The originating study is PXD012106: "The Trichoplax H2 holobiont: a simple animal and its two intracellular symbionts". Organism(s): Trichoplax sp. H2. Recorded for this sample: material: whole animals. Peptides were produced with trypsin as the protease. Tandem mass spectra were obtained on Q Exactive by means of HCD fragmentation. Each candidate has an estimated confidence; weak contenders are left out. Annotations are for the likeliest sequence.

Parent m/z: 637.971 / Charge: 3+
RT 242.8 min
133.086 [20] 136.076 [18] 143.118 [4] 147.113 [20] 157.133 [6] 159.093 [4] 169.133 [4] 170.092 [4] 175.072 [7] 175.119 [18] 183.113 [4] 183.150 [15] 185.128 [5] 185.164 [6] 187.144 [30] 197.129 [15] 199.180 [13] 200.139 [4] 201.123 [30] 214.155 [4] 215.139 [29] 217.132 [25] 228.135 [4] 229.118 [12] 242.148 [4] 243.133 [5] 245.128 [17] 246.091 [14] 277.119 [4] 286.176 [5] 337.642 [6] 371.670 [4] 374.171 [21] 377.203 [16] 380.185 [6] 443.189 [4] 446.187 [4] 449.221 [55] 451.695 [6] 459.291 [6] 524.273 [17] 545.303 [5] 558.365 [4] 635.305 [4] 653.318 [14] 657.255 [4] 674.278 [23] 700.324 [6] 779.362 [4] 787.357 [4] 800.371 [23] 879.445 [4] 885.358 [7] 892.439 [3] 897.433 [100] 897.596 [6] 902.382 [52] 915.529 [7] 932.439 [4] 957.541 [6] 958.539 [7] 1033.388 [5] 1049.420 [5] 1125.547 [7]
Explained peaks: [(147.11, "y1 +K"), (377.20, "y3 +TE"), (524.27, "y4 +F"), (653.32, "y5 +E"), (800.37, "y6 +F"), (897.43, "y7 +P"), (449.22, "y7++"), (1125.55, "y9 +DI"), (446.19, "b4"), (674.28, "b6 +NN"), (337.64, "b6++"), (787.36, "b7 +L"), (902.38, "b8 +D"), (451.70, "b8++"), (635.31, "y5-H2O"), (657.26, "b6-NH3"), (885.36, "b8-NH3"), (443.19, "b8-NH3++"), (175.07, "a2"), (200.14, "internal NL-CO"), (201.12, "internal LD-CO"), (217.13, "internal PF-CO"), (228.14, "internal NL"), (229.12, "internal LD"), (245.13, "internal PF"), (277.12, "internal FE"), (374.17, "internal PFE")]
Best hit: DSKDNNLDIPFEFTEK (0.99)
PTMs: none
Molecular formula: C84H126N20O31
Share of listed intensity explained: 61%
Backbone bonds with an ion: 10 of 15
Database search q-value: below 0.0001
Source protein: NADH dehydrogenase [ubiquinone] flavoprotein 2, mitochondrial (TRIADDRAFT_24589, B3RVX4)